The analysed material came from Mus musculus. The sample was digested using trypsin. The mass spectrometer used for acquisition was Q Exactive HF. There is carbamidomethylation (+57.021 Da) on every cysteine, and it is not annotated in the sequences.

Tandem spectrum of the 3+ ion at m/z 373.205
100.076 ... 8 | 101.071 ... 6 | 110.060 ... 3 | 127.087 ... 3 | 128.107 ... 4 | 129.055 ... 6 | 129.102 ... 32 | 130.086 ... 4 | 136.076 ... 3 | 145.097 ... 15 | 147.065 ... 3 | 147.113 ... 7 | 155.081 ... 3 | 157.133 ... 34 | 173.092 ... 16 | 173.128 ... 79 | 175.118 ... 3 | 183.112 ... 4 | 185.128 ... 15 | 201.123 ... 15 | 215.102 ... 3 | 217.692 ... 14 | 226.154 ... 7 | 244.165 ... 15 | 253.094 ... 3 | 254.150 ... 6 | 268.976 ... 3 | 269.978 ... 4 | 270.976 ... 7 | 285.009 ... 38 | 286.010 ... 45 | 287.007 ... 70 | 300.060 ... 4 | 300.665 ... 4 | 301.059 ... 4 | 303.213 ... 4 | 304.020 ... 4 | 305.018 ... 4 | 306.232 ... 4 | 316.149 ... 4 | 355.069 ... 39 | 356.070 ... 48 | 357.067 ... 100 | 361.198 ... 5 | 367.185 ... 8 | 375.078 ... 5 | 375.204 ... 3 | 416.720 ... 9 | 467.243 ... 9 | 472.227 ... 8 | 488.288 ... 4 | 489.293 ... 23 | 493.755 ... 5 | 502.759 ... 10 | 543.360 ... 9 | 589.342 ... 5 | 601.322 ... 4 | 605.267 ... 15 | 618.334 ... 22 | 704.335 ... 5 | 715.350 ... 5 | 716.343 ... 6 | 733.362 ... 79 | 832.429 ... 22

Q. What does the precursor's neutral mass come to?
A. A neutral mass of 1116.593 Da follows from (m/z − 1.00728) × 3.

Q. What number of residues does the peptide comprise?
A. It contains 9 residues.

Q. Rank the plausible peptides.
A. LATVDEWRK 99%

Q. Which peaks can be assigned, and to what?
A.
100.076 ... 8 n/a | 101.071 ... 6 n/a | 110.060 ... 3 n/a | 127.087 ... 3 n/a | 128.107 ... 4 n/a | 129.055 ... 6 n/a | 129.102 ... 32 y1-H2O | 130.086 ... 4 y1-NH3 | 136.076 ... 3 n/a | 145.097 ... 15 n/a | 147.065 ... 3 n/a | 147.113 ... 7 y1 | 155.081 ... 3 n/a | 157.133 ... 34 a2 | 173.092 ... 16 n/a | 173.128 ... 79 n/a | 175.118 ... 3 n/a | 183.112 ... 4 n/a | 185.128 ... 15 b2 | 201.123 ... 15 n/a | 215.102 ... 3 n/a | 217.692 ... 14 n/a | 226.154 ... 7 n/a | 244.165 ... 15 n/a | 253.094 ... 3 n/a | 254.150 ... 6 n/a | 268.976 ... 3 n/a | 269.978 ... 4 n/a | 270.976 ... 7 n/a | 285.009 ... 38 n/a | 286.010 ... 45 n/a | 287.007 ... 70 n/a | 300.060 ... 4 n/a | 300.665 ... 4 y4-H2O++ | 301.059 ... 4 n/a | 303.213 ... 4 y2 | 304.020 ... 4 n/a | 305.018 ... 4 n/a | 306.232 ... 4 n/a | 316.149 ... 4 int(TVD) | 355.069 ... 39 n/a | 356.070 ... 48 n/a | 357.067 ... 100 n/a | 361.198 ... 5 n/a | 367.185 ... 8 y5++ | 375.078 ... 5 n/a | 375.204 ... 3 n/a | 416.720 ... 9 y6++ | 467.243 ... 9 y7++ | 472.227 ... 8 int(EWR) | 488.288 ... 4 n/a | 489.293 ... 23 y3 | 493.755 ... 5 y8-H2O++ | 502.759 ... 10 y8++ | 543.360 ... 9 n/a | 589.342 ... 5 n/a | 601.322 ... 4 n/a | 605.267 ... 15 n/a | 618.334 ... 22 y4 | 704.335 ... 5 n/a | 715.350 ... 5 y5-H2O | 716.343 ... 6 n/a | 733.362 ... 79 y5 | 832.429 ... 22 y6

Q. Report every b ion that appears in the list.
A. b2.

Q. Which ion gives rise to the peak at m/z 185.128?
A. Assignment for m/z 185.128: b2, i.e. the first 2 residues (LA), charge 1+.